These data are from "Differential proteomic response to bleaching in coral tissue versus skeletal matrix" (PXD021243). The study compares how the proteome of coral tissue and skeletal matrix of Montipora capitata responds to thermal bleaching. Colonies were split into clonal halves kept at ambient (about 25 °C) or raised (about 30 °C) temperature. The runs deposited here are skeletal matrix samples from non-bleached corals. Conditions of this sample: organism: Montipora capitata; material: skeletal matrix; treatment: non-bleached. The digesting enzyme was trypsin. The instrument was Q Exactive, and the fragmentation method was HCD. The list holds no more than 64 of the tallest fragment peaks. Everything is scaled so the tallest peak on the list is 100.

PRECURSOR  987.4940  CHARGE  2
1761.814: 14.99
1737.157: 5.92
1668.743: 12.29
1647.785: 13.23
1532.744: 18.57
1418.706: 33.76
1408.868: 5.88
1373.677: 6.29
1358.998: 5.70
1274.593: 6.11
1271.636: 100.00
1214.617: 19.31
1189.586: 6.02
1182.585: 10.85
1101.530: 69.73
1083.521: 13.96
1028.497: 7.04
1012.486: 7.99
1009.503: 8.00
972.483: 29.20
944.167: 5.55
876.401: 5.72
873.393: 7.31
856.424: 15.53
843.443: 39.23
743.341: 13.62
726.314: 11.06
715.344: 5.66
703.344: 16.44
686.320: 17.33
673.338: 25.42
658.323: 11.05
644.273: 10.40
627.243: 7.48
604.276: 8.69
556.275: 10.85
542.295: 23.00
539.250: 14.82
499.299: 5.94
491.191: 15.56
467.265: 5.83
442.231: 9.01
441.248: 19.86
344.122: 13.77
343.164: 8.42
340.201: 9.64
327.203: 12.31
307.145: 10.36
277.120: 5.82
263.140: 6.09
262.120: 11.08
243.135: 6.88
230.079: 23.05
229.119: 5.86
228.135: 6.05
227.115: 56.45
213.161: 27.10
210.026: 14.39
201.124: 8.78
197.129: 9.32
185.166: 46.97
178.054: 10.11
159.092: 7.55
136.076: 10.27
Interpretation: VINDNFGIEEGLMTTIHA
Assignment confidence: confident
PTMs: none
Formula: C86H136N22O29S
Precursor mass error: +8.6 ppm
Observed mass: 1972.973 Da
Cleavage: one end was not made by the enzyme
Order not shown by the fragments: V1-I2, G11-L12, H17-A18
Fragment ions:
185.166 → a2
213.161 → b2
227.115 → y2
228.135 → internal IN
230.079 → internal ND
243.135 → internal IE
262.120 → internal NF
327.203 → b3
340.201 → y3
343.164 → internal IND
344.122 → internal NDN
441.248 → y4
442.231 → b4
491.191 → internal NDNF
539.250 → b5-NH3
542.295 → y5
556.275 → b5
673.338 → y6
686.320 → b6-NH3
703.344 → b6
743.341 → b7-NH3
843.443 → y8
856.424 → b8-NH3
972.483 → y9
1083.521 → y10-H2O
1101.530 → y10
1214.617 → y11
1271.636 → y12
1418.706 → y13
1532.744 → y14
1647.785 → y15
1761.814 → y16